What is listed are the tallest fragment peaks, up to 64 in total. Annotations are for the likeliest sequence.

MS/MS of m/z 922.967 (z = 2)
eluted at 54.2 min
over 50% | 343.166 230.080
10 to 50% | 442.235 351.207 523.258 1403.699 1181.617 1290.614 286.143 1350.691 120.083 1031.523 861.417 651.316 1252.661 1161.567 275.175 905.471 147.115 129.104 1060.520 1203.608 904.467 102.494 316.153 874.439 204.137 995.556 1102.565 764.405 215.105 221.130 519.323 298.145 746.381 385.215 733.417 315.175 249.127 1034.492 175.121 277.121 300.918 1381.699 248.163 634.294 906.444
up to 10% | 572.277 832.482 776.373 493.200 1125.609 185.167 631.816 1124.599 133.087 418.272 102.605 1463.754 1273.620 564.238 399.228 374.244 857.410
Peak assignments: 129.104 y1-H2O, 147.115 y1, 204.137 y2, 230.080 b2, 275.175 y3, 343.166 b3, 374.244 y4, 442.235 b4, 572.277 y10-H2O++, 746.381 y7, 857.410 y8-NH3, 874.439 y8, 1060.520 y9, 1161.567 y10, 1290.614 y11, 1403.699 y12
Rank 1: DNLVIETWQQDEVAGK - 0.99
Modified residues: none | Intensity explained: 38% | Cleavages seen: 12 of 15 | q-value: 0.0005 | Source protein: VOC family protein (KII88_01870, A0AB35FXA3) | Protein positions: 49-64

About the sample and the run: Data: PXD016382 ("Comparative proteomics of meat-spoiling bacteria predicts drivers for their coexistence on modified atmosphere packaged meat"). Conditions of this sample: material: bacterial cells; medium: meat simulation medium; time: exponential growth phase. Proteins were proteolysed with trypsin. How were the spectra acquired? On Q Exactive HF-X, using HCD.